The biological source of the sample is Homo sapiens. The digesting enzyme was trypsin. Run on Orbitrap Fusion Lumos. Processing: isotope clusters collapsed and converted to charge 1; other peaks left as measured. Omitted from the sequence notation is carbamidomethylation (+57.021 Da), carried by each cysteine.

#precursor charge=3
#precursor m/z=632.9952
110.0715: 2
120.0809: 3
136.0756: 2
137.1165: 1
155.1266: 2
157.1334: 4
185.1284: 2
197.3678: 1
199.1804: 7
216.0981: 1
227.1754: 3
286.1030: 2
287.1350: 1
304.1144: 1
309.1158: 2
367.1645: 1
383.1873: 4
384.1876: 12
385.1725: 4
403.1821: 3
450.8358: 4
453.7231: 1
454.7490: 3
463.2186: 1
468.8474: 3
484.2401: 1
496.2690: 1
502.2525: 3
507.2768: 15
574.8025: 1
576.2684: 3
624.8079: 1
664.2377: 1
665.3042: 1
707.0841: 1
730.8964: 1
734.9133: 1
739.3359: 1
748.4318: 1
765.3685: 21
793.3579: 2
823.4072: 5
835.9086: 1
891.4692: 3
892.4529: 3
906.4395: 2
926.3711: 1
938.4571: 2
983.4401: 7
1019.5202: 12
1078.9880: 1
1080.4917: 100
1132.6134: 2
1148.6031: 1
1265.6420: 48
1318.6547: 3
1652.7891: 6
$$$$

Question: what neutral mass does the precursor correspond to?
1895.964 Da. Working: subtract the proton mass 1.00728 from the m/z, then multiply by 3.

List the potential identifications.
* ILQSHPSQQLPFHPPGN (very strong)

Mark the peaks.
765.3685  y7
1019.5202  b9
384.1876  y4
199.1804  a2
1652.7891  y15-H2O
383.1873  y7(2+)
227.1754  b2
120.0809  F immonium
891.4692  b8
892.4529  y16(2+)
1318.6547  y12
110.0715  H immonium
1132.6134  b10
835.9086  y15(2+)
287.1350  y3
367.1645  y4-NH3